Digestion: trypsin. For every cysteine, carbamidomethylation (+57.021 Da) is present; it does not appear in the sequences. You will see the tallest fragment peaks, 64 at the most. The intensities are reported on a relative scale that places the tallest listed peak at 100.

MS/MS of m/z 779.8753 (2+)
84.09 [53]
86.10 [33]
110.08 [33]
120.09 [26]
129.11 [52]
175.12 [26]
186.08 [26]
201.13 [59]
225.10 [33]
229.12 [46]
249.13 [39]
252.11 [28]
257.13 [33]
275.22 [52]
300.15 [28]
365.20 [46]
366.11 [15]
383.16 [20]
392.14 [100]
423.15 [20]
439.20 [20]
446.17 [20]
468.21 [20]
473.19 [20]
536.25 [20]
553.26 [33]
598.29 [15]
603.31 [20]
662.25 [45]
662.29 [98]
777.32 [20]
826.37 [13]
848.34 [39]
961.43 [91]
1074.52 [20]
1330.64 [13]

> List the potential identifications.
VEAGQIIADGPSMDR
P(correct): 99%

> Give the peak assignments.
y1	175.12
a2	201.13
b2	229.12
int AGQ	257.13
b3	300.15
b5-NH3	468.21
y6	662.29
y7	777.32
y8	848.34
y9	961.43
y10	1074.52
y13	1330.64